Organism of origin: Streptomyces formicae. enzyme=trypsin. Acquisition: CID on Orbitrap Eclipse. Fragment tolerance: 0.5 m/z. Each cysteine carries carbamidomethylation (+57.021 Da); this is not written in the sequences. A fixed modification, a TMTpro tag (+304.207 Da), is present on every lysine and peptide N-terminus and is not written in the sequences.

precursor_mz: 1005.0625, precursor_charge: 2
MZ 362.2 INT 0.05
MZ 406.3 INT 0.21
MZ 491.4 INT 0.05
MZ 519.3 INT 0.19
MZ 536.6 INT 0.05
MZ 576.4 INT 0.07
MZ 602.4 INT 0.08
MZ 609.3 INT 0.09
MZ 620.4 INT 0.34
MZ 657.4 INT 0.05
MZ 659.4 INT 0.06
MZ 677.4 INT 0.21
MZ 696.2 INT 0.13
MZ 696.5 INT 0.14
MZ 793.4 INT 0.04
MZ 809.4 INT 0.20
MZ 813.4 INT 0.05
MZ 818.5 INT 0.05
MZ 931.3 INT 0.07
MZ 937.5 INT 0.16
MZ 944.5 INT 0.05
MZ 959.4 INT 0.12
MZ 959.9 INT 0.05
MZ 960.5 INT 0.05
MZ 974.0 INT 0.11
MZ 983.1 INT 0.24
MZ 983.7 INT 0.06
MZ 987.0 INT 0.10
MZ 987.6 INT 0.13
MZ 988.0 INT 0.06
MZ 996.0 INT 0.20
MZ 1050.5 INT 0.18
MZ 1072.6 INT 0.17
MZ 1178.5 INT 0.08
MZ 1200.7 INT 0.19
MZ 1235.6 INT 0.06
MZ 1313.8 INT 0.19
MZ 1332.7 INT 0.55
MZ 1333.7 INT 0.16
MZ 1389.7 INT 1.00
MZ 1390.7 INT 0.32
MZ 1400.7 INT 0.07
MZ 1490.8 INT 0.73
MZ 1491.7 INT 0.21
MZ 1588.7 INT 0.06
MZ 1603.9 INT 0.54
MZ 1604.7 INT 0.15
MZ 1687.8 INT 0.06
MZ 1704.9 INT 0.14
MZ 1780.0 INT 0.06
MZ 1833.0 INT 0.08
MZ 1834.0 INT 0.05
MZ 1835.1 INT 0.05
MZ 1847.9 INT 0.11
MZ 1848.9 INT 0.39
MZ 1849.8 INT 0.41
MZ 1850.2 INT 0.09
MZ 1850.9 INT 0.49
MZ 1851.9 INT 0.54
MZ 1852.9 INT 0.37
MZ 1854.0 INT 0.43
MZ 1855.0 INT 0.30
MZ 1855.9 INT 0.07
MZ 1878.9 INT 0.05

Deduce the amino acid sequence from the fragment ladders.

Precursor: m/z 1005.0625; charge: 2+; neutral mass: 2008.110 Da.

Reading the y ions from the C-terminus, with water plus a proton (19.018) as the start:
y 609.3: +590.3 = a stretch of undetermined residues
y 696.5: +87.2 = S
y 809.4: +112.9 = L/I
y 937.5: +128.1 = Q
y 1050.5: +113.0 = L/I
y 1178.5: +128.0 = Q
y 1235.6: +57.1 = G
y 1332.7: +97.1 = P
y 1389.7: +57.0 = G
y 1490.8: +101.1 = T
y 1603.9: +113.1 = L/I
Intact peptide (MH+) less the final y ion: 405.2 = T with the terminal +304.21

Beginning at a proton (1.007), read the b ions from the N-terminus:
b1 406.3: +405.3 = T with the terminal +304.21
b2 519.3: +113.0 = L/I
b3 620.4: +101.1 = T
b4 677.4: +57.0 = G
b 959.4: +282.0 = a stretch of undetermined residues
b 1072.6: +113.2 = L/I
b 1200.7: +128.1 = Q
b 1313.8: +113.1 = L/I
b 1400.7: +86.9 = S
b 1588.7: +188.0 = a gap consistent with G + M, or S + T
b 1687.8: +99.1 = V
From the last b ion up to MH+ less water: 303.3 = a gap consistent with F + R, or M(+15.99) + R

Putting the steps together: TLTGPGQLQLS<gap 188.0>V<gap 303.3>. This is not a full sequence. L is written for L/I.

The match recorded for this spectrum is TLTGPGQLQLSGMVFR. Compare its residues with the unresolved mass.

GM accounts for the 188.0 gap (calc. 188.062).
FR accounts for the 303.3 gap (calc. 303.170).
The whole peptide comes to 2008.110 Da, against 2008.110 measured.

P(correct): 0.99
Peak assignments: 1389.7 = y13+, 1490.8 = y14+, 1332.7 = y12+, 1603.9 = y15+, 620.4 = b3+, 1390.7 = y13+ 13C, 1491.7 = y14+ 13C, 406.3 = b1+, 677.4 = b4+, 809.4 = y7+, 996.0 = p-H2O++, 519.3 = b2+, 1200.7 = b9+, 1313.8 = b10+, 1050.5 = y9+, 1072.6 = b8+, 1333.7 = y12+ 13C, 937.5 = y8+, 1604.7 = y15+ 13C, 696.5 = y6+, 959.4 = b7+, 609.3 = y5+, 1178.5 = y10+, 602.4 = b3-H2O+, 1400.7 = b11+, 1235.6 = y11+, 1687.8 = b14+, 1588.7 = b13+, 659.4 = b4-H2O+, 813.4 = b6-H2O+, 491.4 = a2+, 793.4 = y15-H2O++